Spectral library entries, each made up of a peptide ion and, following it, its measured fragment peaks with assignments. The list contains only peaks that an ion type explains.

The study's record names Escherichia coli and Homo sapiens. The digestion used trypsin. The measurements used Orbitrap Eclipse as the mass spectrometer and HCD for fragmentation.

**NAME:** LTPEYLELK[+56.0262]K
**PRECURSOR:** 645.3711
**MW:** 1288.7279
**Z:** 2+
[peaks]
peak 129.102 / 34 <y1-H2O>; peak 130.086 / 9 <y1-NH3>; peak 136.076 / 24 <Y immonium>; peak 147.113 / 17 <y1>; peak 187.144 / 30 <a2>; peak 215.139 / 21 <b2>; peak 331.234 / 20 <y2>; peak 390.167 / 15 <internal-PEY>; peak 444.319 / 15 <y3>; peak 538.306 / 100 <y8++>;
peak 573.361 / 15 <y4>; peak 632.294 / 9 <internal-PEYLE>; peak 686.445 / 18 <y5>; peak 849.508 / 49 <y6>; peak 978.550 / 28 <y7>; peak 1075.601 / 44 <y8>
END
Probability: 0.90

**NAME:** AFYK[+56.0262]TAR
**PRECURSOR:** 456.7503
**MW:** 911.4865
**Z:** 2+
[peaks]
peak 120.081 / 94 <F immonium>; peak 136.076 / 61 <Y immonium>; peak 158.092 / 7 <y1-NH3>; peak 175.119 / 39 <y1>; peak 191.118 / 74 <a2>; peak 219.113 / 17 <b2>; peak 246.156 / 8 <y2>; peak 347.204 / 32 <y3>; peak 347.698 / 14 <y5++>; peak 531.325 / 49 <y4>;
peak 694.388 / 100 <y5>; peak 841.456 / 7 <y6>
END
Probability: 0.90

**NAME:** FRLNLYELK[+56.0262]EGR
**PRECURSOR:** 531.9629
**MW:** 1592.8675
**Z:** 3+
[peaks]
peak 120.081 / 32 <F immonium>; peak 136.076 / 100 <Y immonium>; peak 175.119 / 18 <y1>; peak 232.140 / 23 <y2>; peak 273.156 / 9 <y4++>; peak 329.698 / 12 <y5++>; peak 361.183 / 42 <y3>; peak 545.305 / 68 <y4>; peak 616.393 / 37 <a5>; peak 644.388 / 80 <b5>;
peak 658.389 / 70 <y5>; peak 769.420 / 24 <y6-H2O>; peak 779.457 / 12 <a6>; peak 787.431 / 69 <y6>; peak 807.451 / 24 <b6>; peak 908.498 / 8 <a7>; peak 936.493 / 42 <b7>; peak 950.488 / 13 <y7>
END
Probability: 0.90

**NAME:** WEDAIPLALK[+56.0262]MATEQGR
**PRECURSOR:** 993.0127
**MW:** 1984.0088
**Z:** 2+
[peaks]
peak 159.091 / 16 <W immonium>; peak 175.118 / 6 <y1>; peak 183.149 / 3 <internal-IP-CO>; peak 211.144 / 3 <internal-IP>; peak 270.217 / 3 <internal-LK[+56.0262]-CO>; peak 282.181 / 6 <internal-AIP>; peak 288.134 / 2 <a2>; peak 298.212 / 3 <internal-LK[+56.0262]>; peak 300.155 / 3 <internal-DAI>; peak 316.113 / 3 <internal-EDA>;
peak 316.130 / 7 <b2>; peak 360.198 / 2 <y3>; peak 429.199 / 2 <internal-EDAI>; peak 431.156 / 15 <b3>; peak 474.198 / 4 <a4>; peak 502.193 / 15 <b4>; peak 579.389 / 2 <internal-PLALK[+56.0262]>; peak 587.283 / 6 <a5>; peak 590.290 / 2 <y5>; peak 615.277 / 6 <b5>;
peak 661.328 / 4 <y6>; peak 685.878 / 5 <y12++>; peak 792.366 / 6 <y7>; peak 976.488 / 9 <y8>; peak 1089.573 / 9 <y9>; peak 1160.610 / 7 <y10>; peak 1273.691 / 4 <y11>; peak 1352.727 / 2 <y12-H2O>; peak 1370.746 / 100 <y12>; peak 1483.833 / 3 <y13>;
peak 1554.870 / 2 <y14>; peak 1669.894 / 2 <y15>
END
Probability: 0.90

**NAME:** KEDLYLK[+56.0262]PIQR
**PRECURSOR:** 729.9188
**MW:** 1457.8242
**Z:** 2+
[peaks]
peak 136.075 / 19 <Y immonium>; peak 175.119 / 36 <y1>; peak 230.150 / 5 <a2>; peak 240.134 / 30 <b2-H2O>; peak 241.118 / 6 <b2-NH3>; peak 245.076 / 6 <internal-ED>; peak 258.145 / 19 <b2>; peak 286.151 / 6 <y2-NH3>; peak 303.177 / 10 <y2>; peak 339.203 / 7 <internal-PIQ>;
peak 355.161 / 13 <b3-H2O>; peak 356.145 / 10 <b3-NH3>; peak 358.160 / 8 <internal-EDL>; peak 373.172 / 26 <b3>; peak 392.181 / 7 <internal-DLY>; peak 458.262 / 19 <a4>; peak 486.256 / 14 <b4>; peak 496.288 / 18 <y4-NH3>; peak 513.315 / 100 <y4>; peak 621.324 / 15 <a5>;
peak 649.319 / 14 <b5>; peak 697.436 / 72 <y5>; peak 720.914 / 6 <parent-H2O++>; peak 721.411 / 12 <parent-NH3++>; peak 734.408 / 7 <a6>; peak 762.404 / 10 <b6>; peak 810.520 / 86 <y6>; peak 946.524 / 17 <b7>; peak 973.582 / 93 <y7>; peak 1086.667 / 41 <y8>;
peak 1201.693 / 61 <y9>; peak 1330.737 / 38 <y10>; peak 1331.739 / 40 <y10 isotope>
END
Probability: 0.90